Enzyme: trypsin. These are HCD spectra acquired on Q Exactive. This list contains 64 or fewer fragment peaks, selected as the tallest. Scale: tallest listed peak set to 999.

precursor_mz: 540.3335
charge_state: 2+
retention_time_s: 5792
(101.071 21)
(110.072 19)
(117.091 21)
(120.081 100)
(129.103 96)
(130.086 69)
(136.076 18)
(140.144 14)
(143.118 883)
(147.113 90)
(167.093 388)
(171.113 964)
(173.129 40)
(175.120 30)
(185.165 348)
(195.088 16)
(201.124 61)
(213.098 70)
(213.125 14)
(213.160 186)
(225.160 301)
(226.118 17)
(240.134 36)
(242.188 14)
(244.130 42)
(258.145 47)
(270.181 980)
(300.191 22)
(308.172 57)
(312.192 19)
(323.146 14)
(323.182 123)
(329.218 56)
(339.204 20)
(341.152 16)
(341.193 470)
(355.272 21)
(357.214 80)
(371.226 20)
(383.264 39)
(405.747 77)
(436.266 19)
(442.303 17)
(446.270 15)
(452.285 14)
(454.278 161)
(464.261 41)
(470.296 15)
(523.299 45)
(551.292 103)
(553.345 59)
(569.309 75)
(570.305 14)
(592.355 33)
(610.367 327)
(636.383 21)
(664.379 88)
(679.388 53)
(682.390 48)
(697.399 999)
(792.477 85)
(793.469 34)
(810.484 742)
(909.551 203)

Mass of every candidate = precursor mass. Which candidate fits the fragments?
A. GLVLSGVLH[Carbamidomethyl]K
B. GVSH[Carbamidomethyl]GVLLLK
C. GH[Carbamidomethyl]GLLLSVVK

Answer: A, GLVLSGVLH[Carbamidomethyl]K.

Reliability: probable
Fragment annotation: {"y1": 147.113, "y2": 341.193, "y3": 454.278, "y4": 553.345, "y5": 610.367, "y6": 697.399, "y7": 810.484, "y7²⁺": 405.747, "y8": 909.551, "b2": 171.113, "b3": 270.181, "b4": 383.264, "b5": 470.296, "y1-H2O": 129.103, "y1-NH3": 130.086, "y2-H2O": 323.182, "y3-H2O": 436.266, "y6-H2O": 679.388, "y7-H2O": 792.477, "y8-H2O²⁺": 446.270, "b5-H2O": 452.285, "a2": 143.118, "a3": 242.188, "a4": 355.272, "a5": 442.303, "int. LS-CO": 173.129, "int. LV-CO": 185.165, "int. LS": 201.124, "int. LV": 213.160, "int. SGV-H2O": 226.118, "int. LSG-H2O": 240.134, "int. SGV": 244.130, "int. LSG": 258.145, "int. VLS": 300.191, "int. LH[Carbamidomethyl]": 308.172, "int. VLSG": 357.214, "int. GVLH[Carbamidomethyl]": 464.261, "imm H": 110.072}